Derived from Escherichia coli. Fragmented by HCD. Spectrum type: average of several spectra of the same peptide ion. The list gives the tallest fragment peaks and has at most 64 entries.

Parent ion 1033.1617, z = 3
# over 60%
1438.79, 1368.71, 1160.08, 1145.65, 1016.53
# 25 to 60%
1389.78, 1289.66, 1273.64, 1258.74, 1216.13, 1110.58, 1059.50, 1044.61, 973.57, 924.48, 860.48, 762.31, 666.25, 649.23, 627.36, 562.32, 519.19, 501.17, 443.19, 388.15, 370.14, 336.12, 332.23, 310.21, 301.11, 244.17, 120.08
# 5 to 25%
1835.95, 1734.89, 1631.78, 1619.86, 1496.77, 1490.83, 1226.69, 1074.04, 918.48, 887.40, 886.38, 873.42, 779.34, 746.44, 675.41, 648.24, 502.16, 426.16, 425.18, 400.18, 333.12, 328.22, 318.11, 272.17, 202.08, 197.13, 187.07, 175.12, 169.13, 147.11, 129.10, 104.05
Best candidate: ADNSMFIGN[Deamidated]DPVTDETMITALNALTEGKK (99%)
Modifications: deamidation on N9
Molecular formula: C131H213N33O49S2
Matched intensity: 62%
Bonds covered: 23 of 28
Protein match: Biopolymer transport protein ExbD (exbD, P0ABV2)
Location: 70-98
Protein's organism: Escherichia coli
Peak assignments: y1 (147.11), y3 (332.23), y5 (562.32), y6 (675.41), y7 (746.44), y8 (860.48), y9 (973.57), y10 (1044.61), y11 (1145.65), y12 (1258.74), y13 (1389.78), y14 (1490.83), y15 (1619.86), y16 (1734.89), y17 (1835.95), y17++ (918.48), y19++ (1016.53), y20++ (1074.04), y22++ (1160.08), b2 (187.07), b3 (301.11), b4 (388.15), b5 (519.19), b6 (666.25), b7 (779.34), y1-H2O (129.10), b4-H2O (370.14), b5-H2O (501.17), b5-NH3 (502.16), b6-H2O (648.24), b6-NH3 (649.23), b7-NH3 (762.31), internal PV-CO (169.13), internal PV (197.13), internal NS (202.08), internal NSM (333.12), imm. M (104.05), imm. F (120.08)